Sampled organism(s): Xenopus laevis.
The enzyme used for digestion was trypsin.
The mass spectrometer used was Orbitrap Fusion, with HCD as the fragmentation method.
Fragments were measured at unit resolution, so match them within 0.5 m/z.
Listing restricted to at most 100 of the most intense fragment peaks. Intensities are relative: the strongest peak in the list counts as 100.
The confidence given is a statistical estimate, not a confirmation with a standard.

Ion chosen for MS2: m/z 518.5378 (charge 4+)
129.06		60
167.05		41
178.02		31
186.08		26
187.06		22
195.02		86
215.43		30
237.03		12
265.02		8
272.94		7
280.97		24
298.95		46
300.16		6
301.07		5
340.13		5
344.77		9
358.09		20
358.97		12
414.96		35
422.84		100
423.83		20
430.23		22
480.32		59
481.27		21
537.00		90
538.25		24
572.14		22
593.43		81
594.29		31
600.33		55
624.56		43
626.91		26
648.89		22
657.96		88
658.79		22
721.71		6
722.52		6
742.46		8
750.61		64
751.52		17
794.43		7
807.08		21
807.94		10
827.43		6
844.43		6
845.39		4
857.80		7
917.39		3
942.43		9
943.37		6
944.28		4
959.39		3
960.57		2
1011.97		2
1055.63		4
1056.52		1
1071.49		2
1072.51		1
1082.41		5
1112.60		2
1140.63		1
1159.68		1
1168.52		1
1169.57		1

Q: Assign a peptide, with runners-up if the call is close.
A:
1. GHYTIGKELIDSVLDRVR [0.99]

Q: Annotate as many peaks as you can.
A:
167.05,a2+
195.02,b2+
340.13,b3-H2O+
358.09,b3+
422.84,y7++
430.23,y3+
480.32,y8++
537.00,y9++
538.25,y14+++
572.14,b5+
593.43,y10++
600.33,b16+++
648.89,b12-H2O++ or y11-H2O++
657.96,y11++ or b12++
721.71,y12++
750.61,y13++
807.08,y14++
827.43,y7-NH3+
844.43,y7+
845.39,y7+ 13C
857.80,y15++
942.43,y8-NH3+
943.37,y8-NH3+ 13C
959.39,y8+
960.57,y8+ 13C
1055.63,y9-NH3+
1056.52,y9-NH3+ 13C
1112.60,b10+